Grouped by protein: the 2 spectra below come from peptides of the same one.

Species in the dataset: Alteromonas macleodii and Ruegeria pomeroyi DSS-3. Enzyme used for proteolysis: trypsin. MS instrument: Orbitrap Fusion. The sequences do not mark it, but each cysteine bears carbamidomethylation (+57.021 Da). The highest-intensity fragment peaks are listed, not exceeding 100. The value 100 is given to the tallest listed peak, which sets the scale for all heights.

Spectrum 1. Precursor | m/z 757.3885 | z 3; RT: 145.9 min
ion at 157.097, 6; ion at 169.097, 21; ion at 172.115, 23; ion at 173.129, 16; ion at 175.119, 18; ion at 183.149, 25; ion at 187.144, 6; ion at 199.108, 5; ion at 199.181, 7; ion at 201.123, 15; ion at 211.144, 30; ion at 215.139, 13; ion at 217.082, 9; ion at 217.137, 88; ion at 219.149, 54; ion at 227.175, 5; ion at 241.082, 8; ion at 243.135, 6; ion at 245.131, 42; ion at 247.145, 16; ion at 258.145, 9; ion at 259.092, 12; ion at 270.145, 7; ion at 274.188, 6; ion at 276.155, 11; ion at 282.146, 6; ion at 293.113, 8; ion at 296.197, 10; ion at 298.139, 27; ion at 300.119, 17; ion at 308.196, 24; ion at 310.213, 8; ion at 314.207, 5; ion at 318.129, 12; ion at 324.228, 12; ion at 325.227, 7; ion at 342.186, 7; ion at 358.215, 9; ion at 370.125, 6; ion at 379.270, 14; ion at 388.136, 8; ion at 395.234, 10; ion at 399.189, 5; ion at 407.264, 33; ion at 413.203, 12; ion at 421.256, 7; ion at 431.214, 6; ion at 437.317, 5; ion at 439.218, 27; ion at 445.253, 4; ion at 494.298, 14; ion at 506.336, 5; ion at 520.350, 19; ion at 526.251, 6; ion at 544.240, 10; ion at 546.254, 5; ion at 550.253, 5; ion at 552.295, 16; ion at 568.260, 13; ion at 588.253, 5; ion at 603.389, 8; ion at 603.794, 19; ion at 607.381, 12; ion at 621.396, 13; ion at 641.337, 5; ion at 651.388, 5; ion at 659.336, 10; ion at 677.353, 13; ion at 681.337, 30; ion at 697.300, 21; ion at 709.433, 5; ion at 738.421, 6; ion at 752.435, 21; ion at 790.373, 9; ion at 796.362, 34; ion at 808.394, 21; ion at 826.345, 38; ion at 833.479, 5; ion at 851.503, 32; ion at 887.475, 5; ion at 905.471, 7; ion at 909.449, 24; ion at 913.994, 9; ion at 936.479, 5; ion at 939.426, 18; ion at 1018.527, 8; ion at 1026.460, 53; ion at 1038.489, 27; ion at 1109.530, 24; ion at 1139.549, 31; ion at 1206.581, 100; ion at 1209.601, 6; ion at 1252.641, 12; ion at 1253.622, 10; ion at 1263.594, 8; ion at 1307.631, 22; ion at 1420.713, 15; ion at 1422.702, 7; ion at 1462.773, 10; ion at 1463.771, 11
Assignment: FVSETLMPLILSLEEEYEK
Estimated confidence: 99%
Peak assignments:
ion	m/z
a2	219.149
y8	1026.460
y6	826.345
y9	1139.549
y3	439.218
b7	808.394
y5	697.300
y7	939.426
internal SET-H2O	300.119
b2	247.145
y4	568.260
b6	677.353
internal PLI	324.228
y10	1252.641
internal SET	318.129
y12 iso1	1463.771
y2	276.155
internal ILS-H2O	296.197
y12	1462.773
b6-H2O	659.336
y2-H2O	258.145
b7-H2O	790.373
b9	1018.527
internal EEE	388.136
internal LMP	342.186
internal SETL	431.214
internal EEE-H2O	370.125
b5-H2O	546.254
y4-H2O	550.253
internal ILS	314.207
Probably co-isolated: MIISPPLVITPAEIDEMFVR/3 at m/z 757.74, with y1 175.119, b2 245.131, y2 274.188, b3 358.215, y3 421.256, y4 552.295, y5 681.337, b7 752.435, y6 796.362, b8 851.503, y7 909.449, y8 1038.489, y9 1109.530, y10 1206.581, y11 1307.631, y12 1420.713

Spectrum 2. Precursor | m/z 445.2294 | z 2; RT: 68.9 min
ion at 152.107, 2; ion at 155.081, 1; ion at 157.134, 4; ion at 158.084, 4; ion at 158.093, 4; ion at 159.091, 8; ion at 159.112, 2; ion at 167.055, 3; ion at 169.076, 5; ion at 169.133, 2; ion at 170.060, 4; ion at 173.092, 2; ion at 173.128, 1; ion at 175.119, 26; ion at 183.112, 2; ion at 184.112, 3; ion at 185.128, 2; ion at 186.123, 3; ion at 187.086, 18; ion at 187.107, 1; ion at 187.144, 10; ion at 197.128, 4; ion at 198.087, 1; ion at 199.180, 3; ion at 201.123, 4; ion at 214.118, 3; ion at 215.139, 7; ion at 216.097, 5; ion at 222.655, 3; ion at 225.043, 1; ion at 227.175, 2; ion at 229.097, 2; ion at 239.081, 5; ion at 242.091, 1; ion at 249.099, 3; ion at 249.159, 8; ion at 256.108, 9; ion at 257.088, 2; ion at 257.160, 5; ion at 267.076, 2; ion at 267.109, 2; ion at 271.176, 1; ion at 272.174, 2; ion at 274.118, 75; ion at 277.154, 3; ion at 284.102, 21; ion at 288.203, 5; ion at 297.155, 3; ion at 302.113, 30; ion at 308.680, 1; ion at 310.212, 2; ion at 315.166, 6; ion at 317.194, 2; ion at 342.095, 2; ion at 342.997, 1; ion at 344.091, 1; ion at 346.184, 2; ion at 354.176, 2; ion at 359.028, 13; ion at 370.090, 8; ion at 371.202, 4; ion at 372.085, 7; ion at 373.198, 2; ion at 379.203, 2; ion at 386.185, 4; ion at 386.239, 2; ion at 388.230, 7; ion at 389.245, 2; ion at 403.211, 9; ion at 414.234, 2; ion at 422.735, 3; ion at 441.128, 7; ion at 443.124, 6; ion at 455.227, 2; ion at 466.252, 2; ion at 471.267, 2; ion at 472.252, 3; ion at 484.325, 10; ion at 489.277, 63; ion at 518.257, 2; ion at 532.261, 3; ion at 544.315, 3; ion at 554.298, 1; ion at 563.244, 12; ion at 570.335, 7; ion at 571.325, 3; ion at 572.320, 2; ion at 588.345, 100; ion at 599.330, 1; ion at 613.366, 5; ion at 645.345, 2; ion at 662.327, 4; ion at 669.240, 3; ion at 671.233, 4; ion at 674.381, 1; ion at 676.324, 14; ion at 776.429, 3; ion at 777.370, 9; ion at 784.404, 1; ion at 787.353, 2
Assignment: DWVTNVR
Estimated confidence: 99%
Peak assignments:
ion	m/z
y5	588.345
a2	274.118
y4	489.277
b2	302.113
y1	175.119
b2-H2O	284.102
immonium W	159.091
y3	388.230
y5-H2O	570.335
internal VTN	315.166
y2-NH3	257.160
internal TN	216.097
y3-NH3	371.202
internal VT	201.123
y1-NH3	158.093
y5-NH3	571.325
internal NV-CO	186.123
internal VTN-H2O	297.155
y4-NH3	472.252
internal NV	214.118
internal VTNV	414.234
internal VT-H2O	183.112
y6-NH3²⁺	379.203
y4-H2O	471.267
internal VT-CO	173.128
internal TN-H2O	198.087

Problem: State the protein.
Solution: Tryptophan synthase beta chain (trpB, Q5LV94, Ruegeria pomeroyi).

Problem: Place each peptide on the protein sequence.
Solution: FVSETLMPLILSLEEEYEK (26-44), DWVTNVR (187-193).

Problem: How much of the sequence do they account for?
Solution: The coverage comes to 26 of 416 residues, or 6%.